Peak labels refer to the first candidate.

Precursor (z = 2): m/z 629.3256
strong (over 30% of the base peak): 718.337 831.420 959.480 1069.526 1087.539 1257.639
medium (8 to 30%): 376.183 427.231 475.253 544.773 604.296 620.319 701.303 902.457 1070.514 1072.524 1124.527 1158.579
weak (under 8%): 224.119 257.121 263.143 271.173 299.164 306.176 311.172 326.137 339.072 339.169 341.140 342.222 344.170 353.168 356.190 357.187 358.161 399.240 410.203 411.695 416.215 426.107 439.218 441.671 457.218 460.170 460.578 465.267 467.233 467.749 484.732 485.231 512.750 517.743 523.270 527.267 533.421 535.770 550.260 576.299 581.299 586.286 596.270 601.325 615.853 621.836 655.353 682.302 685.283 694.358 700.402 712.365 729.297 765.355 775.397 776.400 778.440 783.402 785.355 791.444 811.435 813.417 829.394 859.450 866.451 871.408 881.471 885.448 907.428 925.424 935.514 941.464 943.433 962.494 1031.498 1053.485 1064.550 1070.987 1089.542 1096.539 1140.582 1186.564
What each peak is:
m/z 376.183: y_3
m/z 475.253: y_4
m/z 604.296: y_5
m/z 718.337: y_6
m/z 831.420: y_7
m/z 416.215: y_7(2+)
m/z 902.457: y_8
m/z 959.480: y_9
m/z 1087.539: y_10
m/z 1158.579: y_11
m/z 356.190: b_4
m/z 427.231: b_5
m/z 783.402: b_8
m/z 586.286: y_5-H2O
m/z 701.303: y_6-NH3
m/z 813.417: y_7-H2O
m/z 941.464: y_9-H2O
m/z 1069.526: y_10-H2O
m/z 1070.514: y_10-NH3
m/z 339.169: b_4-NH3
m/z 410.203: b_5-NH3
m/z 271.173: a_3
m/z 620.319: p-H2O(2+)
m/z 1257.639: p
Best hit: VAQGALNEVNDK
Reliability: high, 99%
Mods: none
Molecular formula: C52H88N16O20
Theoretical neutral mass: 1256.6361 Da
Precursor error: +0.5 ppm
Matched intensity: 68%
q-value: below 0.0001
From protein: TonB-linked outer membrane protein, SusC/RagA family (SAMN05444388_10450, A0A1M5M556)
Position in protein: 823-834
Organism: Flavobacterium johnsoniae
Residues the ladder does not order: N10-K12

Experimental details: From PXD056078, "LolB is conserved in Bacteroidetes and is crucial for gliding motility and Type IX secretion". Species sampled: Flavobacterium johnsoniae. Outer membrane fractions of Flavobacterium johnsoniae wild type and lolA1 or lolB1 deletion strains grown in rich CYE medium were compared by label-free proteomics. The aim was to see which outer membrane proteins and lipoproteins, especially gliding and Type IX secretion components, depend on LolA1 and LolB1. Cleaved with trypsin. What were the spectra measured on? timsTOF Pro.